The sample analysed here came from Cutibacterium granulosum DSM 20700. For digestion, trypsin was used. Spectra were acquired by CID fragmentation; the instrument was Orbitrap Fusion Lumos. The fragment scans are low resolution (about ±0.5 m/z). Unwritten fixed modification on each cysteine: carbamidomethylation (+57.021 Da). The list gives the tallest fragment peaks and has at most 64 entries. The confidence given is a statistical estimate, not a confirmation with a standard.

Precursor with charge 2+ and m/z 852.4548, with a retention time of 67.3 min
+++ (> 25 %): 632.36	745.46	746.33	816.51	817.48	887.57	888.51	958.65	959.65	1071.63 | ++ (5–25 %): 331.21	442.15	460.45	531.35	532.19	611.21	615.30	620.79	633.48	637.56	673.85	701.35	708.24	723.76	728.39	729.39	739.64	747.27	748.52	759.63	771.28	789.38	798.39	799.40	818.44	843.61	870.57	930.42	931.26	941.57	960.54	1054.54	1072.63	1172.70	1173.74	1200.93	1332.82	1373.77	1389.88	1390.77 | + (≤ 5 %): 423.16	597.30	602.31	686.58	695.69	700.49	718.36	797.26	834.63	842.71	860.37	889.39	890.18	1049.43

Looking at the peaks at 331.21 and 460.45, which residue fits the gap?
The residue mass of glutamate (E) is 129.04, which matches the gap of 129.24.

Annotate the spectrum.
m/z 331.21: y3 +LAK
m/z 460.45: y4 +E
m/z 531.35: y5 +A
m/z 632.36: y6 +T
m/z 745.46: y7 +I
m/z 816.51: y8 +A
m/z 887.57: y9 +A
m/z 958.65: y10 +A
m/z 1071.63: y11 +L
m/z 1172.70: y12 +T
m/z 1332.82: y13 +C
m/z 1389.88: y14 +G
m/z 695.69: y14 2+
m/z 759.63: y16 2+ +GA
m/z 532.19: b6
m/z 746.33: b8 +TL
m/z 1373.77: b15
m/z 615.30: b7-H2O
m/z 728.39: b8-H2O
m/z 1054.54: b12-H2O
m/z 718.36: a8
m/z 789.38: a9
m/z 799.40: b9-H2O or y8-NH3
m/z 870.57: b10-H2O or y9-NH3
m/z 843.61: precursor-H2O 2+
m/z 729.39: b8-H2O isotope
m/z 747.27: b8 isotope
m/z 959.65: y10 isotope
m/z 1390.77: y14 isotope

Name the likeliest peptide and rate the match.
VSGAGCTLAAAITAELAK 0.99

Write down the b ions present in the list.
b6, b8 and b15.

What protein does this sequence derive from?
pyridoxal kinase (H641_06870, U1FAH6), residues 211 to 228.

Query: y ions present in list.
y3, y4, y5, y6, y7, y8, y9, y10, y11, y12, y13, y14 and y16.

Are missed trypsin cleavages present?
The peptide contains none.